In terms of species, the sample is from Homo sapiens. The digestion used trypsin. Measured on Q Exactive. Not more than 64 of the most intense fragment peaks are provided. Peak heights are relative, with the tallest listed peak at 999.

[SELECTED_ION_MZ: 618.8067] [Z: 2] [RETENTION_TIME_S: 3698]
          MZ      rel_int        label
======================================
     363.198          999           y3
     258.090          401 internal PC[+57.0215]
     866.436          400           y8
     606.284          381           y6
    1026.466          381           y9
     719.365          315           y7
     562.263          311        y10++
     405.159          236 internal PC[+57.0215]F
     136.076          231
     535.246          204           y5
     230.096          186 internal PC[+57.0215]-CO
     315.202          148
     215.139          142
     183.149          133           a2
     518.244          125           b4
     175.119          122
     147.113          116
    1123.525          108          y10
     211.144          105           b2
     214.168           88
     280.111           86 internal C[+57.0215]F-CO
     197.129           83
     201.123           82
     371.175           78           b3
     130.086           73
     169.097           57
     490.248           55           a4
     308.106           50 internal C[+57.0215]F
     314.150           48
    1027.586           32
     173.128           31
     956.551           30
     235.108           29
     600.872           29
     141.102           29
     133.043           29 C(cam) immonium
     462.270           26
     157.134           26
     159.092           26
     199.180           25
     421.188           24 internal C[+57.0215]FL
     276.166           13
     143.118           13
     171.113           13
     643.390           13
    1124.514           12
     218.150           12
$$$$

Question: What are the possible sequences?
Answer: {"IPC[+57.0215]FLAGDTRS": "99%"}

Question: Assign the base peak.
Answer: That's y3 at m/z 363.198, in other words the last 3 residues (TRS), charge 1+.

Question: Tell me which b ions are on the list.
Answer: b2, b3 and b4.

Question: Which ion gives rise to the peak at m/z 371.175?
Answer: m/z 371.175: b3, the first 3 residues (IPC), charge 1+.